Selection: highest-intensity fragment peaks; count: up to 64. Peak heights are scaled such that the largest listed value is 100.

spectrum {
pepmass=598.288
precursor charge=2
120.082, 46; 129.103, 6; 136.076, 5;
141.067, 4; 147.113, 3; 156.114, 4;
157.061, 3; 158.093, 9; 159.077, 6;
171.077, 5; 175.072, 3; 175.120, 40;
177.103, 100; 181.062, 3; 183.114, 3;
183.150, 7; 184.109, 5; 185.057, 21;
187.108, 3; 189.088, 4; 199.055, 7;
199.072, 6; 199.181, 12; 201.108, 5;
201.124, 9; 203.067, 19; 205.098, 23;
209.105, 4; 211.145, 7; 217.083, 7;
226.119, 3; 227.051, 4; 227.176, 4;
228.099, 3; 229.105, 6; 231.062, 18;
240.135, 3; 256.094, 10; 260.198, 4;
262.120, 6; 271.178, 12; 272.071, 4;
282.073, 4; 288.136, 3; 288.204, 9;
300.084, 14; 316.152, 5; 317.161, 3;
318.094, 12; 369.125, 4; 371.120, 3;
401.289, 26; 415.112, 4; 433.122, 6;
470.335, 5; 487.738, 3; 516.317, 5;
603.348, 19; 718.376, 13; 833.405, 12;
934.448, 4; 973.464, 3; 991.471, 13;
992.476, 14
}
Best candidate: GFGTDDSDLIR
Reliability: 99%
Also possible: none
Elemental formula: C50H78N14O20; Explained intensity: 77%; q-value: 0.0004; Organism: Mytilus galloprovincialis
Matched peaks:
ion	m/z
y1	175.120
y2	288.204
y3	401.289
y4	516.317
y5	603.348
y6	718.376
y7	833.405
y8	934.448
y9	991.471
b2	205.098
b3	262.120
y1-NH3	158.093
y2-NH3	271.178
y9-H2O	973.464
a2	177.103
int(GT-H2O)	141.067
int(GT)	159.077
int(DS-CO)	175.072
int(DS-H2O)	185.057
int(TD-CO)	189.088
int(TD-H2O)	199.072
int(LI-CO)	199.181
int(DS)	203.067
int(TD)	217.083
int(LI)	227.176
int(DD)	231.062
int(DDS-H2O)	300.084
int(SDL)	316.152
int(DDS)	318.094
int(DDSD)	433.122
imm F	120.082
y9 iso1	992.476

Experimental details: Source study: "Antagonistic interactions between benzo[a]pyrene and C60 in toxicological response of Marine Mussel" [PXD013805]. Sample from Mytilus galloprovincialis. Sample conditions: material: digestive gland. enzyme=trypsin. Acquisition was done on LTQ Orbitrap Velos.